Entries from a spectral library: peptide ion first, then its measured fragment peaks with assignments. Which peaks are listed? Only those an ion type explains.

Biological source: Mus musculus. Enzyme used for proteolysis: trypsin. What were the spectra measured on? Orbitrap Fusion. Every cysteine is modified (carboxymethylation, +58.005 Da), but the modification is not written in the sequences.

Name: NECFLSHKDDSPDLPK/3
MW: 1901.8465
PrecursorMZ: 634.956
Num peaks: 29
216.098 52 a2
225.099 7 int. SH
226.082 25 b2-H2O
226.155 16 y2-H2O
244.093 35 b2
244.166 81 y2
281.096 10 int. CF-CO
309.092 7 int. CF
357.251 28 y3
405.108 12 b3
507.762 8 y9²⁺
569.332 13 y5
576.289 19 y10²⁺
619.806 33 y11²⁺
656.363 20 y6
676.349 21 y12²⁺
676.851 22 y12²⁺ isotope
749.884 31 y13²⁺
773.817 8 b13²⁺
821.379 8 y14-H2O²⁺
821.883 10 y14-NH3²⁺
830.390 78 y14²⁺
830.891 100 y14²⁺ isotope
885.906 7 y15-H2O²⁺
886.413 27 y8
894.912 9 y15²⁺
895.412 16 y15²⁺ isotope
1014.514 18 y9
1238.603 6 y11
Assignment confidence: near certain

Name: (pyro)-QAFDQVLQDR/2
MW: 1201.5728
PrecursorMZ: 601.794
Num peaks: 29
120.080 46 imm F
175.118 20 y1
244.092 17 int. DQ
263.102 18 int. FD
290.146 23 y2
302.150 5 a3
330.145 10 b3
343.161 4 int. DQV
370.707 5 y6-H2O²⁺
391.161 16 int. FDQ
401.180 5 y3-NH3
417.177 3 a4
418.204 44 y3
428.713 3 y7-NH3²⁺
445.172 29 b4
462.199 12 int. AFDQ
514.262 5 y4-NH3
531.288 100 y4
555.218 5 b5-H2O
573.230 22 b5
613.335 2 y5-NH3
630.357 58 y5
644.300 2 a6
654.293 3 b6-H2O
672.300 17 b6
741.390 15 y6-NH3
758.417 19 y6
856.420 5 y7-NH3
873.442 14 y7
Assignment confidence: near certain